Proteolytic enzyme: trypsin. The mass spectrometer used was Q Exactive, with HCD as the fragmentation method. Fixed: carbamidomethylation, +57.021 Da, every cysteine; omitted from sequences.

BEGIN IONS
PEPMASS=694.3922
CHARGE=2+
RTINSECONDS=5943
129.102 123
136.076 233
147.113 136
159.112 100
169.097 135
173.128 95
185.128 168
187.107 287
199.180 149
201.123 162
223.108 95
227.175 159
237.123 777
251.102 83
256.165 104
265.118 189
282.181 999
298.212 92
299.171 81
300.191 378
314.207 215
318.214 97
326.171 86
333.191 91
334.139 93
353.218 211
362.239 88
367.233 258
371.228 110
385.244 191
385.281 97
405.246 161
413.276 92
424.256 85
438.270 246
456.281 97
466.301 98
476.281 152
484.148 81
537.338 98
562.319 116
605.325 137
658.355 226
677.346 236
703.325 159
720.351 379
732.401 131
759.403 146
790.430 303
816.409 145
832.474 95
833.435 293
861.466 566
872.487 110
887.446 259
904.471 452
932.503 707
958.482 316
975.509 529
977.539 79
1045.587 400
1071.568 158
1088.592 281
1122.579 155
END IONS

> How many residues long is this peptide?
Residues: 13.

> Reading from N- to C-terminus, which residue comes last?
Lysine, K.

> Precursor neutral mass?
Neutral mass: 1386.770 Da; formula: (m/z − 1.00728) × 2.

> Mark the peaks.
m/z 129.102: y1-H2O
m/z 147.113: y1
m/z 159.112: a2
m/z 169.097: b2-H2O
m/z 173.128: internal-SI-CO
m/z 185.128: internal-LA
m/z 187.107: b2
m/z 199.180: internal-IL-CO
m/z 201.123: internal-SI
m/z 227.175: internal-IL
m/z 256.165: internal-LAA
m/z 282.181: b3-H2O
m/z 298.212: internal-ILA
m/z 300.191: b3
m/z 314.207: internal-SIL
m/z 318.214: y2
m/z 385.244: internal-SILA
m/z 385.281: a4
m/z 405.246: y3
m/z 413.276: b4
m/z 466.301: b5-H2O
m/z 476.281: y4
m/z 537.338: b6-H2O
m/z 605.325: y5
m/z 703.325: y6-NH3
m/z 720.351: y6
m/z 816.409: y7-NH3
m/z 833.435: y7
m/z 887.446: y8-NH3
m/z 904.471: y8
m/z 958.482: y9-NH3
m/z 975.509: y9
m/z 1071.568: y10-NH3
m/z 1088.592: y10

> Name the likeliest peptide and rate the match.
VSILAAIDEASK[+43.0058]K
Estimated confidence: strong

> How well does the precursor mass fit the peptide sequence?
By calculation the m/z is 694.3932, which means an error of -1.4 ppm.

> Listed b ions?
b2, b3 and b4.

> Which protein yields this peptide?
Apolipoprotein A-I (APOA1, P15497, Bos taurus), residues 249 to 261.